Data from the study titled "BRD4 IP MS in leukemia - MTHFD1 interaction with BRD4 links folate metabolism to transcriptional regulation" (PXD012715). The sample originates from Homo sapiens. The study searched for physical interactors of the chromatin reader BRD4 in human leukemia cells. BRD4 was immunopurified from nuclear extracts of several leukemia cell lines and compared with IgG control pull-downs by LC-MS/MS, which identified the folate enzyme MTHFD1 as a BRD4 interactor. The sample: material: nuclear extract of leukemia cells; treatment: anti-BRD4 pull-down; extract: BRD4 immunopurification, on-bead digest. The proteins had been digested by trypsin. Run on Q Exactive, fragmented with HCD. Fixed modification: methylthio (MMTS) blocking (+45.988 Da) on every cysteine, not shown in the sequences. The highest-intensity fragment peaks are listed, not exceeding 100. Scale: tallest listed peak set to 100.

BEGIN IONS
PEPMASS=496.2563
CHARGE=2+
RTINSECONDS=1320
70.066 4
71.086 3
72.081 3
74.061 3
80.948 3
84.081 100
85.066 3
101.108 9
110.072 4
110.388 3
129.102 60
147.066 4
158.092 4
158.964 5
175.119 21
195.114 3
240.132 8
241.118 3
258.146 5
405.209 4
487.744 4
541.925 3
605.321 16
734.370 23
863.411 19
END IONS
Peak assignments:
- 175.119: y1+ +R
- 405.209: y3+ +TE
- 605.321: y5+ +SL
- 734.370: y6+ +E
- 863.411: y7+ +E
- 258.146: b2+ +KE
- 158.092: y1-NH3+
- 240.132: b2-H2O+
- 241.118: b2-NH3+
- 101.108: a1+
- 487.744: prec-NH3++
- 74.061: Imm-T
- 84.081: Imm-K-NH3
Best candidate: KEESLTER
Chance of being right: 99%
Theoretical neutral mass: 990.4982 Da
Precursor mass error: -0.1 ppm
Matched intensity: 69%
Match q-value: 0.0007
Source protein: Probable ATP-dependent RNA helicase DDX52 (DDX52, Q9Y2R4)
Organism: Homo sapiens
Order not fixed by the main ion series: S4-L5, T6-E7